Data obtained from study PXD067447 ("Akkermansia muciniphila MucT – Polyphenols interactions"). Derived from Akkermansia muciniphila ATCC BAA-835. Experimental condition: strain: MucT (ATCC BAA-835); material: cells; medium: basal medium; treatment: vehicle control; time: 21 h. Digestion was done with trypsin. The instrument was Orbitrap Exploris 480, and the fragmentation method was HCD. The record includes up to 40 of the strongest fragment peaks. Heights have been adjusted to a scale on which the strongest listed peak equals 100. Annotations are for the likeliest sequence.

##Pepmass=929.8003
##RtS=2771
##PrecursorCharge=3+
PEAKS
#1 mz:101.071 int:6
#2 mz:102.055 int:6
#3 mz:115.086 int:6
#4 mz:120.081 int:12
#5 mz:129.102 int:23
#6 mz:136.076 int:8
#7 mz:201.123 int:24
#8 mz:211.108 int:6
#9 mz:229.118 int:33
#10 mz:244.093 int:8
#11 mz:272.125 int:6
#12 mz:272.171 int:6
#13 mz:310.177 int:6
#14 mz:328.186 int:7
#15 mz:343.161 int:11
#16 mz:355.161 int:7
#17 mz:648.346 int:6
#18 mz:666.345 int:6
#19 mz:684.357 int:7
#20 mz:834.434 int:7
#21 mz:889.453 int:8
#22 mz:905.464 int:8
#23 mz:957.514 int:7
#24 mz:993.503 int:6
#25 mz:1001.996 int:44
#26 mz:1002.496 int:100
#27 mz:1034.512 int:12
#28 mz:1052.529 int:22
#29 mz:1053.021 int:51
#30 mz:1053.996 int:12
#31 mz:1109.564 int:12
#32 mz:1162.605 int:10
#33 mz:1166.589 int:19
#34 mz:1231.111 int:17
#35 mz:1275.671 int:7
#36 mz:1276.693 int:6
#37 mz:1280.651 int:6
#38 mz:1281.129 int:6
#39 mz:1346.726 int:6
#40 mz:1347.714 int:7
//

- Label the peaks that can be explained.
  272.171: y2
648.346: y6
834.434: y7
905.464: y8
1034.512: y9
1162.605: y10
1275.671: y11
1346.726: y12
1001.996: y18^2+
1052.529: y19^2+
229.118: b2
328.186: b3
684.357: b6
211.108: b2-18
310.177: b3-18
666.345: b6-18
993.503: b9-18
102.055: a1
201.123: a2
244.093: EN internal
343.161: VEN internal
355.161: PEQ internal
101.071: imm. Q
120.081: imm. F
1002.496: y18^2+ isotope
1053.021: y19^2+ isotope

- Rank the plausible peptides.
  EVVENLTPEQCQAALKEAWTGAFPR
Estimated probability: 99%
Alternative assignments: none